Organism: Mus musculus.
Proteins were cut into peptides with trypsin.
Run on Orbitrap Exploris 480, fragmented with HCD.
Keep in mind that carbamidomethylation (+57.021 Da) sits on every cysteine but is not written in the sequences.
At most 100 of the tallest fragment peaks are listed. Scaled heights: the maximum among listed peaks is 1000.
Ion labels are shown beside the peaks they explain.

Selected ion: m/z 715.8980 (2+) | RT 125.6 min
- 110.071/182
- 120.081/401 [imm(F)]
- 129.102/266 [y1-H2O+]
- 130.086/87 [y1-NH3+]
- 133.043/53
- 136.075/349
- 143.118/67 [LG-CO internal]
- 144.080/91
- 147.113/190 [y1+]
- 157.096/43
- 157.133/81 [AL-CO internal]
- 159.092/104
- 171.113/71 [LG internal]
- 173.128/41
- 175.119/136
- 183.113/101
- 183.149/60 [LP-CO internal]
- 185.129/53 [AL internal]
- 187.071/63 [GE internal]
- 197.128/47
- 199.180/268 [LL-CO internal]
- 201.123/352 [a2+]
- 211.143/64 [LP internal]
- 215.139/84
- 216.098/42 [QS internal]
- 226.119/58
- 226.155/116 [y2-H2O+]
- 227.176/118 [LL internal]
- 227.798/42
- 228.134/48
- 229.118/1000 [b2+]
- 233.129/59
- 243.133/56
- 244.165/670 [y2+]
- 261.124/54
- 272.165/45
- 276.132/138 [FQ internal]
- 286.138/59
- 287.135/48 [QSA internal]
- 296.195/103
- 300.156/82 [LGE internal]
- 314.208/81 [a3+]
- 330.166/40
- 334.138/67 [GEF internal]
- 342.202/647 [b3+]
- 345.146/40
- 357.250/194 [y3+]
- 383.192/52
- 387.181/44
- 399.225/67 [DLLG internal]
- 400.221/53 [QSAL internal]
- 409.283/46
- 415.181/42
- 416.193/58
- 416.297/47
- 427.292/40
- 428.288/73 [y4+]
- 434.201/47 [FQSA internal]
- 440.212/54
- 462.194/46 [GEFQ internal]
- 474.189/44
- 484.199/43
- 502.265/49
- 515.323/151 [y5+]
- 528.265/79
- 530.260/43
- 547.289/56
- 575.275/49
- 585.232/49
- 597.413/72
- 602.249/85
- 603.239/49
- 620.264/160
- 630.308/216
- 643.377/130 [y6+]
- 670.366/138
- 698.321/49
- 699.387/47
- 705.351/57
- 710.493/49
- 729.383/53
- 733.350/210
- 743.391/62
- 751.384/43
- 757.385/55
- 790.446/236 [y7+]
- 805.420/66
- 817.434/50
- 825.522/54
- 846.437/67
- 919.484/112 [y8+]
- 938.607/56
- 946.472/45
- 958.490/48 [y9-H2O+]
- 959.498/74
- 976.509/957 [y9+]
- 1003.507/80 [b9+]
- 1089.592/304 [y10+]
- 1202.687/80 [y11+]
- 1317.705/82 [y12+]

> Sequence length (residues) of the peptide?
13 amino acid residues.

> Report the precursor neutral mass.
1429.781 Da; that is (m/z − 1.00728) times 2.

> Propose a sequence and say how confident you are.
IDLLGEFQSALPK
Confidence in the match: 99%

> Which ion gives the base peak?
The ion b2+ gives the peak at m/z 229.118; it corresponds to the first 2 residues (ID), charge 1+.